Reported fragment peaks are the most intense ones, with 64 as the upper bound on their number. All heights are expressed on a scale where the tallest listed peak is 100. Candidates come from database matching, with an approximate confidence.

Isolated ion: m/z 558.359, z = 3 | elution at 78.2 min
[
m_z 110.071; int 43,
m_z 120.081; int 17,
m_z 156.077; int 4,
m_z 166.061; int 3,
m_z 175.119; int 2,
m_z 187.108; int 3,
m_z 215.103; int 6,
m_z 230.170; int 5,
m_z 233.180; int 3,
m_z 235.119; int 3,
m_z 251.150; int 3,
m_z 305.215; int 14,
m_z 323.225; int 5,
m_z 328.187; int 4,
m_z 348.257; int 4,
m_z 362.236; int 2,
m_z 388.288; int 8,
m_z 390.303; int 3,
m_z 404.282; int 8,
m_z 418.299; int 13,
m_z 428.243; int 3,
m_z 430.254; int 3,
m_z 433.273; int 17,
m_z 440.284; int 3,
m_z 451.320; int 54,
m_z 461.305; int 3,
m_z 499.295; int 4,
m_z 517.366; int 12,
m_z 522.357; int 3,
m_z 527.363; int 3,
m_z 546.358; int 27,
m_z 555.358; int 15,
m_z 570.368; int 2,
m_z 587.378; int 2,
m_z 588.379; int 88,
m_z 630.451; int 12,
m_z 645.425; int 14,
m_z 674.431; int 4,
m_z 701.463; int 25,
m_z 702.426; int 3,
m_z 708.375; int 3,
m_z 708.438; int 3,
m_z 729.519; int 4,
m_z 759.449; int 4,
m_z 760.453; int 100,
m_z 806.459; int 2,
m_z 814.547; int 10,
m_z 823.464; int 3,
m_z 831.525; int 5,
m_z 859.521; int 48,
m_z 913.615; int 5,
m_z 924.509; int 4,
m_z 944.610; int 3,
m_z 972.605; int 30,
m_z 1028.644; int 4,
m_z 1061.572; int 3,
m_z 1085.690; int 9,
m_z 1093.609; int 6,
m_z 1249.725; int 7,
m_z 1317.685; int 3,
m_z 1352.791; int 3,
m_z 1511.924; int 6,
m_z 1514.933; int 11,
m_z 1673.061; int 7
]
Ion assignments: b4 760.453, y2 588.379, y1 451.320, b5 859.521, immonium H 110.071, b6 972.605, b2 546.358, y3 701.463, b1 433.273, y7-H2O++ 555.358, b3 645.425, whole tag 305.215, y4 814.547, b7 1085.690, p 1673.061, int. VD 215.103, a5 831.525, y5 913.615, y6 1028.644, int. LVD 328.187, int. LH 251.150, int. VD-CO 187.108, a6 944.610, y2-H2O 570.368
Suggested sequence: [TMTpro]-QLVDVLLHK[TMTpro] 0.99
Mods: a TMTpro tag on the N-terminus and a TMTpro tag on K9; Calculated monoisotopic mass: 1672.0533 Da; Bond coverage: 8 of 8; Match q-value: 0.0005; Species: Rattus norvegicus; Observed mass: 1672.055 Da; Peptide ends: one end was not made by the enzyme; Stretches of unproven order: none

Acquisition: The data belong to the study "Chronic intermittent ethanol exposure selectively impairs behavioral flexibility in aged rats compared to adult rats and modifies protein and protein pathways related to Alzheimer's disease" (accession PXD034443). The sample was sourced from Rattus norvegicus. The proteins underwent trypsin digestion. The instrument in this experiment was Q Exactive HF.